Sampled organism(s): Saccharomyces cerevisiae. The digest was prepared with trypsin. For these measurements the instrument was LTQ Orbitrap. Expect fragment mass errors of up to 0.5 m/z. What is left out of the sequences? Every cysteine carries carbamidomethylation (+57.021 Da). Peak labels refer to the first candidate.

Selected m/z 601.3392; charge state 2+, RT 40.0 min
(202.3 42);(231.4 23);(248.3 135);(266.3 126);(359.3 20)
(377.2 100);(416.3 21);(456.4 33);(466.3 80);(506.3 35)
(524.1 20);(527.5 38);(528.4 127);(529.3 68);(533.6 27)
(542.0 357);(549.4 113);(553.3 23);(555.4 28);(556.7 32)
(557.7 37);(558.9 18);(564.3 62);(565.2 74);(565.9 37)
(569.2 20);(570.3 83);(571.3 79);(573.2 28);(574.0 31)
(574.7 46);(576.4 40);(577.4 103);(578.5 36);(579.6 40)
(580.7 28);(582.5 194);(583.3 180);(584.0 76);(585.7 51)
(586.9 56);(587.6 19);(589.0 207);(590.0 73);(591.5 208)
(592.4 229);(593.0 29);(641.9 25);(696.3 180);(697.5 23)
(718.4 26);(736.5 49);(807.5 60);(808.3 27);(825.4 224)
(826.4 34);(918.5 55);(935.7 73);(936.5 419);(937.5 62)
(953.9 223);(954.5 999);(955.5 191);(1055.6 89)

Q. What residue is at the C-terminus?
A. That is lysine (K).

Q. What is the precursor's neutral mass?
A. It comes to 1200.664 Da, via (m/z − 1.00728) × 2.

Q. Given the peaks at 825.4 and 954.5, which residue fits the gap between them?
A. The distance between the peaks is 129.1, which fits the residue mass of glutamate (E), 129.0.

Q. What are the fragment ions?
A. y2 +LK(+6.02) at 266.3 | y4 +AE at 466.3 | y6 +TE at 696.3 | y7 +E at 825.4 | y8 +E at 954.5 | b2 +LK(+6.02) at 248.3 | b3 +E at 377.2 | b4 +E at 506.3 | b6 +TE at 736.5 | b8 +AE at 936.5 | y5-18 at 577.4 | b3-18 at 359.3 | b6-18 at 718.4 | b8-18 at 918.5 | parent-18^2 at 592.4 | y5-18 isotope at 578.5 | y6 isotope at 697.5 | y7 isotope at 826.4 | y8 isotope at 955.5

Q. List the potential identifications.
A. LK(+6.02)EETEAELK(+6.02)
Estimated confidence: near certain

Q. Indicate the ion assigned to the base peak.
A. You are looking at y8 at m/z 954.5, which corresponds to the last 8 residues (EETEAELK), charge 1+.

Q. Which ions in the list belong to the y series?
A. y2, y4, y6, y7 and y8.

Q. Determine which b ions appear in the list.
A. b2, b3, b4, b6 and b8.

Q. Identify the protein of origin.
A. 25S rRNA (adenine(645)-N(1))-methyltransferase (RRP8, P38961), residues 45 to 54.